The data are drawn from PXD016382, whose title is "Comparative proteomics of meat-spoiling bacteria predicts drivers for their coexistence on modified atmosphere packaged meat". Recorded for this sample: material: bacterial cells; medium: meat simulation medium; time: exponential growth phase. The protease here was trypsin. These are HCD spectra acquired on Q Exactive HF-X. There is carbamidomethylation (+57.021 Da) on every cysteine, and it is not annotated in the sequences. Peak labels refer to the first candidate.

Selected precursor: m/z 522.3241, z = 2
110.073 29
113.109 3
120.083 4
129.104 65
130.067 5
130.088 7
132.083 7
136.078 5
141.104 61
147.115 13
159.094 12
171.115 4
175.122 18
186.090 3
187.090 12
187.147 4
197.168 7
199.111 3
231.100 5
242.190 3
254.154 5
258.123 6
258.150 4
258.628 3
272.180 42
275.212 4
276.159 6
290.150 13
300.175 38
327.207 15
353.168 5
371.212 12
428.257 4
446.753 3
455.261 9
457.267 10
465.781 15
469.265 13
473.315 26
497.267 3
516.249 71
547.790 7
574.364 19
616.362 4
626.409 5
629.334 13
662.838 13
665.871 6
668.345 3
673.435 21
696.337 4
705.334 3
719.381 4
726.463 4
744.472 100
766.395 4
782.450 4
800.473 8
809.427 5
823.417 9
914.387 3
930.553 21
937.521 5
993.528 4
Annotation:
| m/z | ion |
|---|---|
| 147.115 | y1 |
| 275.212 | y2 |
| 473.315 | y4 |
| 574.364 | y5 |
| 673.435 | y6 |
| 744.472 | y7 |
| 930.553 | y8 |
| 465.781 | y8^2 |
| 300.175 | b2 |
| 371.212 | b3 |
| 129.104 | y1-H2O |
| 130.088 | y1-NH3 |
| 726.463 | y7-H2O |
| 457.267 | y8-NH3^2 |
| 272.180 | a2 |
| 171.115 | internal AV |
| 199.111 | internal TP |
| 327.207 | internal PTK |
| 428.257 | internal TPTK |
| 159.094 | Imm-W |
Plausible peptides:
* IWAVTPTKK, 0.99
Mods: none
Elemental formula: C50H82N12O12
Matched intensity: 51%
Backbone bonds with an ion: 7 of 8
Protein: Methionyl-tRNA formyltransferase (fmt, A0AAW8R7H3)
Location: 245-253
Neutral mass: 1042.634 Da
Further peaks fit a co-eluting peptide: KITETGLGHIPEDR (3+), giving y1 175.122, b2 242.190, y2 290.150, y4 516.249, y5 629.334, y6 766.395, y7 823.417, b9 937.521, y9 993.528